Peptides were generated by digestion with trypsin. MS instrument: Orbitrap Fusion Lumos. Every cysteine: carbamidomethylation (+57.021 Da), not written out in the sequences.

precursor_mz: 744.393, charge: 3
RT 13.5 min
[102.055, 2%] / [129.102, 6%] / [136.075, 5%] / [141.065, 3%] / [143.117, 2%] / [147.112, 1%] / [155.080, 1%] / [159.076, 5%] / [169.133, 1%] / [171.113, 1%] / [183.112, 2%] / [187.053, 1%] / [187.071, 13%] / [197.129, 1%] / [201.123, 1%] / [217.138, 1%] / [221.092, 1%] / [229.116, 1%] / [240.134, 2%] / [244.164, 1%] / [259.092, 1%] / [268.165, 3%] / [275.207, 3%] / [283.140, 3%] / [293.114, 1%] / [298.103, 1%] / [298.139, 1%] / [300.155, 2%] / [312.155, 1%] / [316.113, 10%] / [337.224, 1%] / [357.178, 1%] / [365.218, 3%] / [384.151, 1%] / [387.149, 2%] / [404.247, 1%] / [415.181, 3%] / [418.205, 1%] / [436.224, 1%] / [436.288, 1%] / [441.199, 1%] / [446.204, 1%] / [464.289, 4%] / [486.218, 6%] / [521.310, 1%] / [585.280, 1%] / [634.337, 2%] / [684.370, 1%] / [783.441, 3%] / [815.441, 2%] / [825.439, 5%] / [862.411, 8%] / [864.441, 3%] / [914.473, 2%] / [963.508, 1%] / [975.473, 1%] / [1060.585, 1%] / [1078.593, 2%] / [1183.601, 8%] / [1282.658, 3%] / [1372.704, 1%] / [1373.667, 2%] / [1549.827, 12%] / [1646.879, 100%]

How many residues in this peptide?
21 residues long.

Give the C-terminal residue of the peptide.
Lysine, i.e. K.

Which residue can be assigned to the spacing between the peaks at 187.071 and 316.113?
A gap of 129.042 fits glutamate (E), residue mass 129.043.

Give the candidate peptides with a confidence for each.
GEEVAVPPGLVGYVMVTEEKK
Estimated confidence: 99%
Lower-ranked matches: none

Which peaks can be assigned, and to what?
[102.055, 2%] [imm. E] / [129.102, 6%] [y1-H2O] / [136.075, 5%] [imm. Y] / [141.065, 3%] [?] / [143.117, 2%] [internal-VA-CO] / [147.112, 1%] [y1] / [155.080, 1%] [internal-PG] / [159.076, 5%] [a2] / [169.133, 1%] [internal-VP-CO] / [171.113, 1%] [internal-VA] / [183.112, 2%] [internal-VT-H2O] / [187.053, 1%] [?] / [187.071, 13%] [b2] / [197.129, 1%] [internal-VP] / [201.123, 1%] [internal-VT] / [217.138, 1%] [?] / [221.092, 1%] [internal-GY] / [229.116, 1%] [internal-EV] / [240.134, 2%] [?] / [244.164, 1%] [?] / [259.092, 1%] [internal-EE] / [268.165, 3%] [internal-AVP] / [275.207, 3%] [y2] / [283.140, 3%] [?] / [293.114, 1%] [?] / [298.103, 1%] [b3-H2O] / [298.139, 1%] [?] / [300.155, 2%] [internal-EVA] / [312.155, 1%] [?] / [316.113, 10%] [b3] / [337.224, 1%] [?] / [357.178, 1%] [?] / [365.218, 3%] [internal-AVPP] / [384.151, 1%] [?] / [387.149, 2%] [?] / [404.247, 1%] [y3] / [415.181, 3%] [b4] / [418.205, 1%] [?] / [436.224, 1%] [?] / [436.288, 1%] [?] / [441.199, 1%] [?] / [446.204, 1%] [?] / [464.289, 4%] [?] / [486.218, 6%] [b5] / [521.310, 1%] [internal-PPGLVG] / [585.280, 1%] [b6] / [634.337, 2%] [y5] / [684.370, 1%] [?] / [783.441, 3%] [?] / [815.441, 2%] [?] / [825.439, 5%] [?] / [862.411, 8%] [?] / [864.441, 3%] [y7] / [914.473, 2%] [?] / [963.508, 1%] [y8] / [975.473, 1%] [?] / [1060.585, 1%] [?] / [1078.593, 2%] [?] / [1183.601, 8%] [y10] / [1282.658, 3%] [y11] / [1372.704, 1%] [?] / [1373.667, 2%] [?] / [1549.827, 12%] [y14] / [1646.879, 100%] [y15]